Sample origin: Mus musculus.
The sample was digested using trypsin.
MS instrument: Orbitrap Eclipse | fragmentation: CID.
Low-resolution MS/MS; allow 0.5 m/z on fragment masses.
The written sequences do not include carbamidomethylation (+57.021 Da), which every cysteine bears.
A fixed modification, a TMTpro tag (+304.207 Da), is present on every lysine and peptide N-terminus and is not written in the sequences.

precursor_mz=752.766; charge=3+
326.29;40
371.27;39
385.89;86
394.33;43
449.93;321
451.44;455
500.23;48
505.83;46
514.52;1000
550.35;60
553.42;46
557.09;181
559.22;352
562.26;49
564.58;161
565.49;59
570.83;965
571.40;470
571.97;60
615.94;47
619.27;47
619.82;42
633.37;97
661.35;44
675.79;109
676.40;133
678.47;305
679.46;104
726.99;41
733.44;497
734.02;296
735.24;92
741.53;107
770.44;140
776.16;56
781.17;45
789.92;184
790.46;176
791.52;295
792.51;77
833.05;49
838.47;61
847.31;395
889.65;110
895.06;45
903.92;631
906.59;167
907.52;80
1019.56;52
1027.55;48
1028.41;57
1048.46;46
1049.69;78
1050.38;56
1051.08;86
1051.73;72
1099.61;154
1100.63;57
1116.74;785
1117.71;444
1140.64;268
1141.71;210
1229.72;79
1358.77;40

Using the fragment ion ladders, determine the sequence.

The 3+ precursor at m/z 752.766 corresponds to a neutral mass of 2255.276 Da.

y ladder (C-terminus first), start = water + proton (19.018):
y1 451.44: +432.42 = K(+304.21)
y2 564.58: +113.14 = L/I
y3 678.47: +113.89 = N
y4 791.52: +113.05 = L/I
y5 906.59: +115.07 = D
y6 1019.56: +112.97 = L/I
y7 1116.74: +97.18 = P
y8 1229.72: +112.98 = L/I
y9 1358.77: +129.05 = E
Subtracting the last y ion from MH+: 897.51 = a gap of unknown composition

b series, read from the N-terminus, beginning at a proton (1.007):
b 633.37: +632.36 = a gap of unknown composition
b 770.44: +137.07 = H
b 1027.55: +257.11 = a gap consistent with A + W, or C(+57.02) + P, or E + Q, or R + T
b 1140.64: +113.09 = L/I

Between the cleavages of b 770.44 and y 1358.77, by the precursor mass: 128.08 = Q

What the steps support is <gap 632.36>HQELPLDLNLK; they leave the rest open. Each L may be isoleucine.

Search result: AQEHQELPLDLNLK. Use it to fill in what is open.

(tmtpro)-AQE accounts for the 632.36 gap (calc. 632.345).
Its calculated mass is 2255.277 Da, and the precursor gives 2255.276.

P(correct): 99%
Peak assignments: 451.44 -> y1+, 564.58 -> y2+, 678.47 -> y3+, 791.52 -> y4+, 906.59 -> y5+, 1019.56 -> y6+, 1116.74 -> y7+, 559.22 -> y7++, 1229.72 -> y8+, 1358.77 -> y9+, 633.37 -> b3+, 770.44 -> b4+, 385.89 -> b4++, 449.93 -> b5++, 1027.55 -> b6+, 514.52 -> b6++, 1140.64 -> b7+, 570.83 -> b7++, 619.27 -> b8++, 675.79 -> b9++, 733.44 -> b10++, 789.92 -> b11++, 847.31 -> b12++, 903.92 -> b13++, 889.65 -> y5-NH3+, 565.49 -> y2+ isotope, 679.46 -> y3+ isotope, 792.51 -> y4+ isotope, 907.52 -> y5+ isotope, 1117.71 -> y7+ isotope, 1141.71 -> b7+ isotope